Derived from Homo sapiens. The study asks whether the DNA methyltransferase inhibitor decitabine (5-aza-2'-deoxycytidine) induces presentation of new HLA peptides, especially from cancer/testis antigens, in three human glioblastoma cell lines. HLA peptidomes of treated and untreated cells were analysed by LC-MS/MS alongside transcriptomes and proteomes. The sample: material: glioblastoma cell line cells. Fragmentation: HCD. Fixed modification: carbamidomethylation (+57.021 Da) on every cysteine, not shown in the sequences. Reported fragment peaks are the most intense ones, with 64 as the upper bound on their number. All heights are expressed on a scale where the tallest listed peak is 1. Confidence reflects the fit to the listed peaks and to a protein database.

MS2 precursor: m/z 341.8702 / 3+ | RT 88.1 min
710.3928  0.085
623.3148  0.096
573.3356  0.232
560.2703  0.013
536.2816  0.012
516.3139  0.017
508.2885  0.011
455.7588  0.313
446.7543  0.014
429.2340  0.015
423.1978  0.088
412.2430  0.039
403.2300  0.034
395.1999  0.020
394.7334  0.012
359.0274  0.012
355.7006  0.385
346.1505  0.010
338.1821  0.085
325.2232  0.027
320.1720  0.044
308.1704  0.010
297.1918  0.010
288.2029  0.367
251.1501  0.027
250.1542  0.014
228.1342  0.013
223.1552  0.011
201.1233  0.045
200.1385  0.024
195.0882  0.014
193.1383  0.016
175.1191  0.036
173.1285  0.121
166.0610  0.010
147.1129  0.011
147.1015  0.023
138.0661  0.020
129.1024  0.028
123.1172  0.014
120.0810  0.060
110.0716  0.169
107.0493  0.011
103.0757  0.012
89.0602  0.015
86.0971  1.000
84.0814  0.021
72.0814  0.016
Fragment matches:
| m/z | ion |
|---|---|
| 86.0971 | Imm-L/I |
| 110.0716 | Imm-H |
| 173.1285 | a2 |
| 175.1191 | y1 |
| 195.0882 | internal HG |
| 201.1233 | b2 |
| 223.1552 | internal LH-CO |
| 251.1501 | internal LH |
| 288.2029 | y2 |
| 308.1704 | internal LHG |
| 320.1720 | internal SLH-H2O |
| 338.1821 | internal SLH |
| 355.7006 | y6(2+) |
| 403.2300 | y3 |
| 412.2430 | y7(2+) |
| 423.1978 | internal HGID |
| 446.7543 | y8-H2O(2+) |
| 455.7588 | y8(2+) |
| 508.2885 | b5 |
| 516.3139 | y4 |
| 573.3356 | y5 |
| 710.3928 | y6 |
Match: ISLHGIDLR [almost certain]
Protein match: Telomerase protein component 1 (TEP1, Q99973)
Species: Homo sapiens
Neutral mass: 1022.589 Da
Order not shown by the fragments: none